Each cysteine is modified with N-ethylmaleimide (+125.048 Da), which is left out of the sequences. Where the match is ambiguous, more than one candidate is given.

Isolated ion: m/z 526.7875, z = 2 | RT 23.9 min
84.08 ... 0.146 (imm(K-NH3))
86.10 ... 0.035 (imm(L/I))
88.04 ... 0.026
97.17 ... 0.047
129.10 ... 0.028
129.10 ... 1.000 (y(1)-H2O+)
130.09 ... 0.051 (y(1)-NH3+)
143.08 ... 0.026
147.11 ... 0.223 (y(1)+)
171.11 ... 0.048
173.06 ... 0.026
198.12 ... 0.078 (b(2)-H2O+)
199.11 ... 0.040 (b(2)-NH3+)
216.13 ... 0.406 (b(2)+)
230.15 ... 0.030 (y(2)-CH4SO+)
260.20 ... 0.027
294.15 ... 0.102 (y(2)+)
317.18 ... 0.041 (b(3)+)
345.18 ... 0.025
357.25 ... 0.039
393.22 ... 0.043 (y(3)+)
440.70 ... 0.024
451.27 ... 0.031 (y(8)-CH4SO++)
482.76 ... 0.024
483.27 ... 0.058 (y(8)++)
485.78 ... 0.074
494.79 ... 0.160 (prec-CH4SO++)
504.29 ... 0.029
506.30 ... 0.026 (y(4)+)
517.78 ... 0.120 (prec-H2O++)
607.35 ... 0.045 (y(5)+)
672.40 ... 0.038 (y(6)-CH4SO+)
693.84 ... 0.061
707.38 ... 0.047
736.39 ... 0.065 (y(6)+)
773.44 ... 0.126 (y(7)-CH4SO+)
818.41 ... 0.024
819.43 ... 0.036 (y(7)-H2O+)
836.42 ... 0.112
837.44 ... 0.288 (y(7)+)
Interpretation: SKTETLVM[Oxidation]K [confident]
Calculated mass: 1051.5583 Da
Bond coverage: 8 of 8
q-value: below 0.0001
Species: Drosophila melanogaster
Order not fixed by the main ion series: none

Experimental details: The biological source of the sample is Drosophila melanogaster. Recorded for this sample: strain: S2R+; material: cells; genotype: control knockdown (lacZ dsRNA). The digest was prepared with trypsin. Instrument: Q Exactive Plus (fragmentation by HCD).